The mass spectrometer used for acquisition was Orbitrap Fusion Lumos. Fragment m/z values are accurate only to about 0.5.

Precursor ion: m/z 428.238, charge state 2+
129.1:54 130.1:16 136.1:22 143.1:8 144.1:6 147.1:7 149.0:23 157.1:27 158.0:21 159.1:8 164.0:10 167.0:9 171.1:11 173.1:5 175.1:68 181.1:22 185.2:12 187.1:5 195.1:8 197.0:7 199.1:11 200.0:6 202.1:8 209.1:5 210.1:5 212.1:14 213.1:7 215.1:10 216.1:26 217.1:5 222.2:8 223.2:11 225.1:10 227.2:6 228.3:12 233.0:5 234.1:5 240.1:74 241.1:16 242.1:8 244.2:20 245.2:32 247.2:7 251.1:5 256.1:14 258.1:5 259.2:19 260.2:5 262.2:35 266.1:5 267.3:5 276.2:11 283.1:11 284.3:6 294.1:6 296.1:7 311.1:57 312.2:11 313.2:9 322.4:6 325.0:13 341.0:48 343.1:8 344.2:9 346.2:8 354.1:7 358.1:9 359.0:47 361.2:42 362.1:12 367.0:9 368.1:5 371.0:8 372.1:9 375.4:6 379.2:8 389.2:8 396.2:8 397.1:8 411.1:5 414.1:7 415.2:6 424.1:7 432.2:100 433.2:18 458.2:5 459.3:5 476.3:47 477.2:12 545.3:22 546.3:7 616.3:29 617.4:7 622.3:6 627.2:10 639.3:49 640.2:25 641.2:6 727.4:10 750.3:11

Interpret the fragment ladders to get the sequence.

The precursor sits at m/z 428.238 with charge 2+, so the neutral mass is 854.461 Da.

y ladder (C-terminus first), start = water + proton (19.018):
y1 175.1: +156.1 = R
y2 262.2: +87.1 = S
y3 361.2: +99.0 = V
y4 432.2: +71.0 = A
y5 545.3: +113.1 = L/I
y6 616.3: +71.0 = A
What remains between the final y ion and the whole peptide (MH+)? 239.2 = unidentified residues

From the N-terminus, the b series, with one proton (1.007) as its origin:
b ion 240.1: +239.1 = unidentified residues
b ion 311.1: +71.0 = A

These singly charged ions give only part of the sequence: (239.1 Da)ALAVSR. Any L could be I.

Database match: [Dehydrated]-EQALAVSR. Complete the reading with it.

- [Dehydrated]-EQ: calculated 239.091, observed 239.1
The peptide's calculated mass is 854.461 Da.

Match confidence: firm, 99%
Ions assigned: {"175.1": "y1", "262.2": "y2", "361.2": "y3", "432.2": "y4", "545.3": "y5", "616.3": "y6", "240.1": "b2", "311.1": "b3", "157.1": "y1-H2O", "344.2": "y3-NH3", "727.4": "y7-NH3", "294.1": "b3-NH3", "212.1": "a2", "283.1": "a3", "396.2": "a4", "362.1": "y3 isotope", "433.2": "y4 isotope", "546.3": "y5 isotope", "617.4": "y6 isotope"}